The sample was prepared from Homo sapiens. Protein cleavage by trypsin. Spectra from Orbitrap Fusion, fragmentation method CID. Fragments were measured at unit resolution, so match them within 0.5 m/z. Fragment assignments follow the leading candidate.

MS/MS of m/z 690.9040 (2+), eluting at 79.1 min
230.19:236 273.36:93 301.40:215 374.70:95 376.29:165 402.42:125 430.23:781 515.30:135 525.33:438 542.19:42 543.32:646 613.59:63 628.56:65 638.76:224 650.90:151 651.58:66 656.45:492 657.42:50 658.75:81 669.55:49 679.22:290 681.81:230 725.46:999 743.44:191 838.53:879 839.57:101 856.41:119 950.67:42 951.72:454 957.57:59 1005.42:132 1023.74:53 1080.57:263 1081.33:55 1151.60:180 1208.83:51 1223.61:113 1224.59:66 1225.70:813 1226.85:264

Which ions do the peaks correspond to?
376.29 y1 +K(+229.16), 525.33 y2 +C(+45.99), 725.46 y4 +SL, 838.53 y5 +I, 951.72 y6 +I, 1080.57 y7 +E, 301.40 b1 +(+229.16)-A, 430.23 b2 +E, 543.32 b3 +I, 656.45 b4 +I, 743.44 b5 +S, 856.41 b6 +L, 1005.42 b7 +C(+45.99), 273.36 a1, 402.42 a2, 515.30 a3, 628.56 a4, 681.81 precursor-H2O++, 657.42 b4 M+1, 839.57 y5 M+1

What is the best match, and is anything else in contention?
(+229.16)-AEIISLC(+45.99)K(+229.16), very high